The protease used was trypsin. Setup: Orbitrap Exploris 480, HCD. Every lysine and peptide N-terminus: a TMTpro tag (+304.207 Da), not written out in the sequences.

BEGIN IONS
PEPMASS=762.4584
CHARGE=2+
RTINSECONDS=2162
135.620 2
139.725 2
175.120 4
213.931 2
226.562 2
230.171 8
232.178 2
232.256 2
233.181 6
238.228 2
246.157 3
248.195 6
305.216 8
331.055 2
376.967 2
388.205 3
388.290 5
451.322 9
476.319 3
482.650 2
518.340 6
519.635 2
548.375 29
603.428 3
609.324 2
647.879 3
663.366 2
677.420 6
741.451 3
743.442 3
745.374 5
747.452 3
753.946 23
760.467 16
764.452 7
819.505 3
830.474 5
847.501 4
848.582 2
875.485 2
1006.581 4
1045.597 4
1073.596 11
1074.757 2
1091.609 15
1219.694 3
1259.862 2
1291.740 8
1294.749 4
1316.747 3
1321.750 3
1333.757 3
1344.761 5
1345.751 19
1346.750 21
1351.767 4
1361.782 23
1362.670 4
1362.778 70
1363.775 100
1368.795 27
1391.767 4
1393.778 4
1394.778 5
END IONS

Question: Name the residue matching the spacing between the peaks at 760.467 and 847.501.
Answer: That is a gap of 87.034, so it matches serine (S) (residue mass 87.032).

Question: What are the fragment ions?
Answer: prec-NH3++ 753.946, b(4) 760.467, b(7) 1073.596, y(1) 451.322, cleaved tag 305.216, y(4) 764.452, y(3) 677.420, b(2) 518.340, b(5)-NH3 830.474, y(6) 1006.581, b(5) 847.501, a(7) 1045.597, a(5) 819.505, b(4)-NH3 743.442, a(3) 603.428, y(5)-H2O 875.485

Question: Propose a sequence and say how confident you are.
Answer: {"GRIESPEK": 0.90}

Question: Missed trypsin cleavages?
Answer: After R2; 1 in total.

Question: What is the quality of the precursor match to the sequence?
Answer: Referenced to the computed m/z of 762.4555, the error is +3.8 ppm.

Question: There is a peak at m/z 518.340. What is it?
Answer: The peak at m/z 518.340 is the ion b(2), which here means the first 2 residues (GR), charge 1+.

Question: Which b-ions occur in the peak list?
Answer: b2, b4, b5 and b7.